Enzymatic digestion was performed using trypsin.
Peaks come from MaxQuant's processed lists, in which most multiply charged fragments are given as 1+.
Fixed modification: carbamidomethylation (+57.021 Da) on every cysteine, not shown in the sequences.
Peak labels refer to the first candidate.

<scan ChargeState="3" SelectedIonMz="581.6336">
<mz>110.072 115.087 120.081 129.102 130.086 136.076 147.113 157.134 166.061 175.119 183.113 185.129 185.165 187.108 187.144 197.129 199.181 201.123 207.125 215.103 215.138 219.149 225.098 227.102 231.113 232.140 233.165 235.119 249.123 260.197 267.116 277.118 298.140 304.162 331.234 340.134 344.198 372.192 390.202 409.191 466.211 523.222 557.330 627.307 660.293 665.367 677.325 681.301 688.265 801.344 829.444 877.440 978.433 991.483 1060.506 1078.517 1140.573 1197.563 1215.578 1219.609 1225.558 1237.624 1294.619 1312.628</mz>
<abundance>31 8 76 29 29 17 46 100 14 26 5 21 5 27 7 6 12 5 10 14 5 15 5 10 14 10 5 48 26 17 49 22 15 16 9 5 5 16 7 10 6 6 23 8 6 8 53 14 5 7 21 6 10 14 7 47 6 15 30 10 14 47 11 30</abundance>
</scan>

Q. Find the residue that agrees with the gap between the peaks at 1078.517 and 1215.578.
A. The residue mass of histidine (H) is 137.059, which matches the gap of 137.061.

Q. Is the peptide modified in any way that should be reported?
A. No reportable modification.

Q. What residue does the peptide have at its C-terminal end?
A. R, that is, arginine.

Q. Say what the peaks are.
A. 175.119 (y1), 304.162 (y2), 677.325 (y5), 877.440 (y7), 991.483 (y8), 1078.517 (y9), 1215.578 (y10), 1312.628 (y11), 185.129 (b2), 660.293 (y5-NH3), 1060.506 (y9-H2O), 1197.563 (y10-H2O), 1294.619 (y11-H2O), 157.134 (a2), 183.113 (internal-SL-H2O), 197.129 (internal-VP), 201.123 (internal-SL), 207.125 (internal-PH-CO), 225.098 (internal-HS), 235.119 (internal-PH), 249.123 (internal-FE-CO), 277.118 (internal-FE), 344.198 (internal-FVP), 523.222 (internal-PHSNS), 110.072 (imm H), 120.081 (imm F)

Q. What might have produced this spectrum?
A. AIFVPHSNSLPFEER
Est. probability: 0.99